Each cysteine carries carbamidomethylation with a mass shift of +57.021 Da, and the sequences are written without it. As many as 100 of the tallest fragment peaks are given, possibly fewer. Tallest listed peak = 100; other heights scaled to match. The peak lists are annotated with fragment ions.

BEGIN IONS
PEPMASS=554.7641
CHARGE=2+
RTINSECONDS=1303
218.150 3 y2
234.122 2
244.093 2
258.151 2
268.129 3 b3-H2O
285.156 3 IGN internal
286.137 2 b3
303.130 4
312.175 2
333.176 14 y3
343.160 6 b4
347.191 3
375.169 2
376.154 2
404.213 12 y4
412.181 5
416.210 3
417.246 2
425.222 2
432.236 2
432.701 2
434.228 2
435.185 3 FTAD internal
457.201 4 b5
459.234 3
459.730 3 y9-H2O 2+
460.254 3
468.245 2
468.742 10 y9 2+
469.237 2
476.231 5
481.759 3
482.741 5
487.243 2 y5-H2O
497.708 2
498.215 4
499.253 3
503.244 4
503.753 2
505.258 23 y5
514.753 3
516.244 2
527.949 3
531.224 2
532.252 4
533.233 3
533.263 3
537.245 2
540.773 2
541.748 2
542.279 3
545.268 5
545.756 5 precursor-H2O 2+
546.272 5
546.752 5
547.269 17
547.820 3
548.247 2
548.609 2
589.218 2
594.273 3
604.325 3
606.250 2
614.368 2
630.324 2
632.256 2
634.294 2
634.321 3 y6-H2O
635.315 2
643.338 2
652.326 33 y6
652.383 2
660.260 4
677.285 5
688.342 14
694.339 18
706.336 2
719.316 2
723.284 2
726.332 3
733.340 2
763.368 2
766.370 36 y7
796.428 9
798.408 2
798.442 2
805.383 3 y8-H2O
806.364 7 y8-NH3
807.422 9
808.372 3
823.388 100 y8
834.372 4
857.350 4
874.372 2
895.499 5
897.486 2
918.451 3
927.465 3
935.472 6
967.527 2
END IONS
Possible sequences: {"GDIGNFTADAK": "secure, 99%"}
Monoisotopic mass: 1107.5197 Da
Explained intensity: 49%
Bonds covered: 8 of 10
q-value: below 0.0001
Order not shown by the fragments: G1-D2, A10-K11

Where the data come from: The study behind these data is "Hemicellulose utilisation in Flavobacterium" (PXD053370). The biological material was derived from Flavobacterium sp. F52. The sample: material: whole cells; medium: minimal A medium with glucose. Digestion was done with trypsin. Spectra were acquired on Orbitrap Fusion.